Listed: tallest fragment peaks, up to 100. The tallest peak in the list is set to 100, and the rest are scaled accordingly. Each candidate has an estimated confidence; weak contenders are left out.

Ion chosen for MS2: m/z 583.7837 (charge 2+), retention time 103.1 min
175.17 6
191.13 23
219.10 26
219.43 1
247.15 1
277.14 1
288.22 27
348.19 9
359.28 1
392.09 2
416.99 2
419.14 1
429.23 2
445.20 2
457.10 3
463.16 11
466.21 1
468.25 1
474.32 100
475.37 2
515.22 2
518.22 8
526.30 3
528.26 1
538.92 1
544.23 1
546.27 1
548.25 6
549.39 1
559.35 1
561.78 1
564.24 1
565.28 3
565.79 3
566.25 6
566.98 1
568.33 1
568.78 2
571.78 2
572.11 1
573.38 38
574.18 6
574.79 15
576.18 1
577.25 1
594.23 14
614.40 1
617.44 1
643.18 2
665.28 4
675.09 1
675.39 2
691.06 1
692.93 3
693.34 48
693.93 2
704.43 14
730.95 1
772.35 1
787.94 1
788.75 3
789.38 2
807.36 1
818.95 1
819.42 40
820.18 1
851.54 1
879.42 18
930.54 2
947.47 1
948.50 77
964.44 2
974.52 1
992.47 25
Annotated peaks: 175.17: y1+; 288.22: y2+; 474.32: y3+; 573.38: y4+; 704.43: y5+; 819.42: y6+; 948.50: y7+; 548.25: y8++; 219.10: b2+; 348.19: b3+; 463.16: b4+; 594.23: b5+; 693.34: b6+; 879.42: b7+; 992.47: b8+; 675.39: b6-H2O+; 191.13: a2+; 566.25: a5+; 665.28: a6+; 574.79: parent-H2O++; 475.37: y3+ isotope; 574.18: y4+ isotope
Plausible peptides:
#1 AFEDMVWLR: high, 99%
Molecular formula: C54H79N13O14S | Precursor error: -5.3 ppm | From protein: Uncharacterized protein (AB1Y20_006577, A0AB34IY60) | Protein positions: 99-107 | Organism: Prymnesium parvum

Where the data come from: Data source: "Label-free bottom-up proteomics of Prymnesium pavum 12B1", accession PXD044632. Organism of origin: Prymnesium parvum. Sample details: strain: 12B1; material: lyophilized cell pellet; extract: tryptic peptides (urea/SDS lysate). The digestion used trypsin. The mass spectrometer used was Orbitrap Fusion, with CID as the fragmentation method. Fragments were measured at unit resolution, so match them within 0.5 m/z.